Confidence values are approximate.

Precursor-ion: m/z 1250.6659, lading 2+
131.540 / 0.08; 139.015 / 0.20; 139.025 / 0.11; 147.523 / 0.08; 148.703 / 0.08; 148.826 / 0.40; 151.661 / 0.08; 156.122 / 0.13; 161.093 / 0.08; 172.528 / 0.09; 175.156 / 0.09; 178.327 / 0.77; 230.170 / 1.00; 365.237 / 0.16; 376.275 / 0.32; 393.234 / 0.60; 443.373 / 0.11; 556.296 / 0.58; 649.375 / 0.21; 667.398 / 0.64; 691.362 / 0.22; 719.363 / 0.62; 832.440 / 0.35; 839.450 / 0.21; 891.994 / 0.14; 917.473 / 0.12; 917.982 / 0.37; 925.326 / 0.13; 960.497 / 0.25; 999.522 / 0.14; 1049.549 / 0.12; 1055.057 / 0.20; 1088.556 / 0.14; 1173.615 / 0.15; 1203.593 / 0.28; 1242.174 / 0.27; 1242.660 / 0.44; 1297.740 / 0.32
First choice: (tmt)-YYYIQQDTK(tmt)GDYQK(tmt)
Certainty: 0.99
Other contenders: none
PTMs: a TMT 6/10/11-plex tag on the N-terminus, a TMT 6/10/11-plex tag on K9 and a TMT 6/10/11-plex tag on K14 | Error: -3.3 ppm | Backbone bonds with an ion: 10 of 13 | Neutral mass: 2499.317 Da | Residues the ladder does not order: T8-K9, G10-D11, Y12-Q13
Ions assigned:
| m/z | ion |
|---|---|
| 230.170 | whole tag |
| 365.237 | a1 |
| 376.275 | y1 |
| 393.234 | b1 |
| 556.296 | b2 |
| 649.375 | y7++ |
| 667.398 | y3 |
| 691.362 | a3 |
| 719.363 | b3 |
| 832.440 | b4 |
| 839.450 | y5 |
| 917.473 | b11++ |
| 960.497 | b5 |
| 1088.556 | b6 |
| 1203.593 | b7 |
| 1242.174 | parent-NH3++ |
| 1297.740 | y7 |

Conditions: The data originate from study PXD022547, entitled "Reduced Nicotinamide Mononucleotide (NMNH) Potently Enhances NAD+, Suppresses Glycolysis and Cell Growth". Sample species: Homo sapiens. Conditions of this sample: material: cultured cells. Proteolysis: trypsin. Data were collected with HCD fragmentation on Orbitrap Fusion Lumos.